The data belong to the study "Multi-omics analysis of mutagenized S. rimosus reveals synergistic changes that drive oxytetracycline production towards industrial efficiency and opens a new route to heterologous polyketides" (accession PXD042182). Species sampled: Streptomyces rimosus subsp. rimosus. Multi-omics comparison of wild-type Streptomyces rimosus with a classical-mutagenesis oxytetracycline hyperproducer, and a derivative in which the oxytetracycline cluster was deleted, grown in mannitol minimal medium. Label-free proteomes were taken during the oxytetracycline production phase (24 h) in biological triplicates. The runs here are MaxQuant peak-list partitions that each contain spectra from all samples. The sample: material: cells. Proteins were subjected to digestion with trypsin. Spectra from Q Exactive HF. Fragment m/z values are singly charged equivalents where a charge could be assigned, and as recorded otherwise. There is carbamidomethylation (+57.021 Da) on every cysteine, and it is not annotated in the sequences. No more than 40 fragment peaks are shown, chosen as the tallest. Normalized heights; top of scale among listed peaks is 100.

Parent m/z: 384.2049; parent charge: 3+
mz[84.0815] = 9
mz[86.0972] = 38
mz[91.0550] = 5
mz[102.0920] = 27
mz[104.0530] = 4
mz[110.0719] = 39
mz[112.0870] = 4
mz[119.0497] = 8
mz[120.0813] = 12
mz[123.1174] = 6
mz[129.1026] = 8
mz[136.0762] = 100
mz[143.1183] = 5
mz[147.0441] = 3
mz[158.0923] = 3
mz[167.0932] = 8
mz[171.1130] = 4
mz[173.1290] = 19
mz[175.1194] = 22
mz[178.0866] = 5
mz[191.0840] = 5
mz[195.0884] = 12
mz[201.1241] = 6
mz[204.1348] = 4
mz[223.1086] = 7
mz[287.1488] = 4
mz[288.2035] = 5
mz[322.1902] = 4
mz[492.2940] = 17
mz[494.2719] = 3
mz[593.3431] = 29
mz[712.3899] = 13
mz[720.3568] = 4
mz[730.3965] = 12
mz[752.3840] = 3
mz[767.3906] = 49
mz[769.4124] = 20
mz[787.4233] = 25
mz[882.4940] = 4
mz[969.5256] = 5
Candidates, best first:
#1 YSLGHTGIFR (99%)
Chemical formula: C53H79N15O14
Mass error: -0.2 ppm
Bonds covered: 7 of 9
Organism: Streptomyces rimosus
Observed mass: 1149.593 Da
Order taken from the database: S2-L3, G7-I8
Assignments: immonium L/I = 86.0972, immonium H = 110.0719, immonium R-17 = 112.0870, immonium F = 120.0813, immonium Y = 136.0762, internal-LG-28 = 143.1183, y1-17 = 158.0923, internal-GH-28 = 167.0932, internal-LG = 171.1130, internal-SL-28 = 173.1290, y1 = 175.1194, internal-GH = 195.0884, internal-SL = 201.1241, a2 = 223.1086, y2 = 322.1902, y4 = 492.2940, y9^2 = 494.2719, y5 = 593.3431, y6-18 = 712.3899, y6 = 730.3965, y7-18 = 769.4124, y7 = 787.4233, y8-18 = 882.4940, y9-18 = 969.5256